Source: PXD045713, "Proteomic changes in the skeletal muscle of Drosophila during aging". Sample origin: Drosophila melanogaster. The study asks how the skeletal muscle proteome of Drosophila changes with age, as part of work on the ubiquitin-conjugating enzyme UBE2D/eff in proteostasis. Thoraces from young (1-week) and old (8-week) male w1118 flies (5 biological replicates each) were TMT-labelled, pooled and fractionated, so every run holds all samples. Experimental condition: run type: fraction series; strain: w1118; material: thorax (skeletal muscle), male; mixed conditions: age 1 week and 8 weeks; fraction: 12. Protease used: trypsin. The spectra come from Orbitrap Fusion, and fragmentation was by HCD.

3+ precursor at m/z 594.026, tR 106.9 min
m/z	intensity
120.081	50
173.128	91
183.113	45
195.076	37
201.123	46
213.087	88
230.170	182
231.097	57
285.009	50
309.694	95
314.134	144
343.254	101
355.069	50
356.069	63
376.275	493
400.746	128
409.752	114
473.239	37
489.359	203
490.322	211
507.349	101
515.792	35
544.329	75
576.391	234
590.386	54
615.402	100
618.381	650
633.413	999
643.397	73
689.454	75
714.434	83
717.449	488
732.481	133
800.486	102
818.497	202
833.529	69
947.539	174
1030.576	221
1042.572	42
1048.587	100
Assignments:
m/z 376.275: y1
m/z 489.359: y2
m/z 576.391: y3
m/z 633.413: y4
m/z 732.481: y5
m/z 833.529: y6
m/z 343.254: b1
m/z 490.322: b2
m/z 618.381: b3
m/z 717.449: b4
m/z 818.497: b5
m/z 947.539: b6
m/z 1048.587: b7
m/z 615.402: y4-H2O
m/z 800.486: b5-H2O
m/z 1030.576: b7-H2O
m/z 590.386: a3
m/z 689.454: a4
m/z 173.128: int. VT-CO
m/z 183.113: int. VT-H2O
m/z 201.123: int. VT
m/z 213.087: int. TE-H2O
m/z 231.097: int. TE
m/z 120.081: Imm-F
m/z 230.170: whole tag
Proposed peptides:
#1 [TMT6plex]-LFQVTETVGSLK[TMT6plex] [almost certain]
Mods: a TMT 6/10/11-plex tag on the N-terminus and a TMT 6/10/11-plex tag on K12
Molecular formula: C76[13C]8H140N16[15N]2O23
Cleavages seen: 11 of 11
Taxon: Drosophila melanogaster
Precursor neutral mass: 1779.056 Da
Residues the ladder does not order: none